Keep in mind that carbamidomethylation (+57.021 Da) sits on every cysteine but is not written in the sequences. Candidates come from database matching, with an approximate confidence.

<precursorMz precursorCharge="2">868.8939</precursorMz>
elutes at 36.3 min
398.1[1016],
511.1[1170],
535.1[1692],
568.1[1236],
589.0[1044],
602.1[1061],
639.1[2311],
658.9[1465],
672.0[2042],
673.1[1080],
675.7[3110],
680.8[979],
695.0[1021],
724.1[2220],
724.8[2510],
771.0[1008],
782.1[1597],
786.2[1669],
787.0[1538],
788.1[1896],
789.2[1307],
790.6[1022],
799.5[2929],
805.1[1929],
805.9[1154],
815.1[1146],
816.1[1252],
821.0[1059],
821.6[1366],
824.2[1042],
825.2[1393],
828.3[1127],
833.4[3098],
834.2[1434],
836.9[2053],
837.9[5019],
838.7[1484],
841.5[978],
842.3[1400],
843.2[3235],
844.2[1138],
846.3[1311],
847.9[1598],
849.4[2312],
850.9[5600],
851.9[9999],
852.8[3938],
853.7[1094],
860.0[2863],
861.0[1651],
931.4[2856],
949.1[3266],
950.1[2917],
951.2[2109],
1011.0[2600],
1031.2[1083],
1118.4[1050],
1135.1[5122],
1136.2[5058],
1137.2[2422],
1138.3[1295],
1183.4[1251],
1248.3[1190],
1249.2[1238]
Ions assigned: 535.1 y4 | 672.0 y5 +H | 786.2 y6 +N | 949.1 y7 +Y | 1135.1 y8 +W | 568.1 y8++ | 1248.3 y9 +I | 724.1 y11++ +AQ | 825.2 y13++ +SD | 602.1 b6 | 788.1 b7 +W | 673.1 y5 iso1
First choice: SSDAQIWYNHCTVR
Match probability: 99%
Other contenders: n/a
Modified residues: only the fixed ones
Formula: C74H109N23O24S
Bonds covered: 8 of 13
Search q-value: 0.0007
Measured neutral mass: 1735.773 Da
Order taken from the database: S2-D3, A4-Q5, C11-R14

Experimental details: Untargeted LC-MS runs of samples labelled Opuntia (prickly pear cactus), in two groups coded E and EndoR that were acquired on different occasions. Digested with trypsin. Fragmentation type: CID. The fragment scans are low resolution (about ±0.5 m/z).